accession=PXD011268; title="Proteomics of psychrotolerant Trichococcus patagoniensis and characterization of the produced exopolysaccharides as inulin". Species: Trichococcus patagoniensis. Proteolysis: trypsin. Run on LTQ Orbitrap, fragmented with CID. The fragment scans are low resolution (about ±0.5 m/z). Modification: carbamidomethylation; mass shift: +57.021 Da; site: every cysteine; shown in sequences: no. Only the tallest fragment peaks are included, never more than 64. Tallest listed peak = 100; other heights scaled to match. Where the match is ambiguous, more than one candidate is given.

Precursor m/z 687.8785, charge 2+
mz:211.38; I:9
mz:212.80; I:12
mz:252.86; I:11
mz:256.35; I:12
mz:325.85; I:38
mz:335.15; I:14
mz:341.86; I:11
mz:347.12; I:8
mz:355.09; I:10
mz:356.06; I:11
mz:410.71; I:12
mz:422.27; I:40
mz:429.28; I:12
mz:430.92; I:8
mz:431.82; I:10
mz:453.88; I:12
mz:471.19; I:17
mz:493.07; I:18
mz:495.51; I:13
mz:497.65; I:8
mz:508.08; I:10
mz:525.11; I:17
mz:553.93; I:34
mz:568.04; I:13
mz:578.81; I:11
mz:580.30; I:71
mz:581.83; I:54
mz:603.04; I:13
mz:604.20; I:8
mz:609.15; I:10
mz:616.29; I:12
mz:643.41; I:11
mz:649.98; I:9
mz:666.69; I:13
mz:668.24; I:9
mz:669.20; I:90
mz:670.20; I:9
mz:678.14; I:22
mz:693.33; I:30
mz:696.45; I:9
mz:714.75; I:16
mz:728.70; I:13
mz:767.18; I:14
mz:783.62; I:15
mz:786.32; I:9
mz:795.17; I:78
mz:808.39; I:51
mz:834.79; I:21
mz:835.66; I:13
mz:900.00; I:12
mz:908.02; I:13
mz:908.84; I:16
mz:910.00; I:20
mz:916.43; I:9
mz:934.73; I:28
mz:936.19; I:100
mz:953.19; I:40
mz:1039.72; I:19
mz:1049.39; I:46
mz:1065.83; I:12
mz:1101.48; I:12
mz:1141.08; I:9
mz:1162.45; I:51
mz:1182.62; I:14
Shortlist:
1. VLLIQDISASCR, probability 99%
Modifications: only the fixed ones
Monoisotopic mass: 1373.7337 Da
Error: +6.4 ppm
Matched intensity: 49%
Bond coverage: 9 of 11
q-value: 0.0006
Peak assignments:
- 335.15: y2
- 422.27: y3
- 493.07: y4
- 580.30: y5
- 693.33: y6
- 347.12: y6 2+
- 808.39: y7
- 936.19: y8
- 1049.39: y9
- 525.11: y9 2+
- 1162.45: y10
- 581.83: y10 2+
- 325.85: b3
- 795.17: b7
- 953.19: b9
- 1182.62: b11-H2O